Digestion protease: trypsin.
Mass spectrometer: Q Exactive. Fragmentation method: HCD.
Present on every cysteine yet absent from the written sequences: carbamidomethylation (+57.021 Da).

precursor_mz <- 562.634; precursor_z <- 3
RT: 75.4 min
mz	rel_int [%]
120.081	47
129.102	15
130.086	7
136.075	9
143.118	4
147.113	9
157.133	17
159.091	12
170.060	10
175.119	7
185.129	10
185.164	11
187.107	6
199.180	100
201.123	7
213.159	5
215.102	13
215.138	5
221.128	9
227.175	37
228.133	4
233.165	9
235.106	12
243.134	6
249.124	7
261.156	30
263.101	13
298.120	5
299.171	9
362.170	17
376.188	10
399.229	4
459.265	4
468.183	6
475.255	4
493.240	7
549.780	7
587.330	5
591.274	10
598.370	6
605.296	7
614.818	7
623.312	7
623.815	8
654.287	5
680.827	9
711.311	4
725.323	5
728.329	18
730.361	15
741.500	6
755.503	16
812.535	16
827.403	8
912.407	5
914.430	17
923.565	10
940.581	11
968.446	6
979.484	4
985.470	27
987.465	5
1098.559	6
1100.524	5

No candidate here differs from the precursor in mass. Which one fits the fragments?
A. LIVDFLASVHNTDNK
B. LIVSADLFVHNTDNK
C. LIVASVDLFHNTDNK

Chosen: A (LIVDFLASVHNTDNK). The b and y ions that match come to 15 for A, 9 for B and 8 for C.

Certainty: 0.99
Explained peaks: 147.113 y1, 261.156 y2, 376.188 y3, 591.274 y5, 728.329 y6, 827.403 y7, 914.430 y8, 985.470 y9, 493.240 y9(2+), 1098.559 y10, 549.780 y10(2+), 623.312 y11(2+), 680.827 y12(2+), 730.361 y13(2+), 227.175 b2, 129.102 y1-H2O, 130.086 y1-NH3, 711.311 y6-NH3, 968.446 y9-NH3, 199.180 a2, 157.133 internal LA-CO, 185.129 internal LA, 185.164 internal IV-CO, 187.107 internal SV, 213.159 internal IV, 215.102 internal VD, 235.106 internal DF-CO, 263.101 internal DF, 362.170 internal VDF, 468.183 internal HNTD, 475.255 internal IVDF, 120.081 immonium F, 623.815 y11(2+)+i